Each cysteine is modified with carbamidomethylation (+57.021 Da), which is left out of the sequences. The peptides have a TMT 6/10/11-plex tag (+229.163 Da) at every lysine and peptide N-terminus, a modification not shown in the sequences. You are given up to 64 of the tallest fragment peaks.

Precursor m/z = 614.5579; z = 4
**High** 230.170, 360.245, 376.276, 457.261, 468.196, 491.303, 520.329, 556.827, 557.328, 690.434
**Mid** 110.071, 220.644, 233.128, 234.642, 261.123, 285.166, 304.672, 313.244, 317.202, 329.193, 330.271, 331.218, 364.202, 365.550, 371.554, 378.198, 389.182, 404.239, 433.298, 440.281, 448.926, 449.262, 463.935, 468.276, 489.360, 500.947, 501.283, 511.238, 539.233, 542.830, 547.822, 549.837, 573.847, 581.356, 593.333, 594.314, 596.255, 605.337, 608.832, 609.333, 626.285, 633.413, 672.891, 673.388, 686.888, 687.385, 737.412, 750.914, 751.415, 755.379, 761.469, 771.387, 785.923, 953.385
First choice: THTGEKPYECNSCGK (75%); THTGEKPYSCNECGK (10%); something unlisted (15%)
Another sequence also explains some of the peaks.
Neutral mass: 2454.202 Da
Assigned peaks under the best match:
110.07 imm. H
230.17 whole tag
234.64 b2²⁺
285.17 b3²⁺
304.67 b4-H2O²⁺
331.22 b1
371.55 b6³⁺
376.28 y1
378.20 b5²⁺
433.30 y2
440.28 a2
468.28 b2
547.82 b6-H2O²⁺
556.83 b6²⁺
557.33 b6²⁺+i
593.33 y3
686.89 b8²⁺

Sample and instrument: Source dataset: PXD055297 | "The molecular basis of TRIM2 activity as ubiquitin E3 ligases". Species in the dataset: Homo sapiens and Mus musculus. Sample conditions: method: TMT isobaric labelling, high pH reversed-phase fractionation, nanoLC-MS/MS DDA; fraction: fraction 10. Peptides were produced with trypsin as the protease. The fragments were produced by HCD.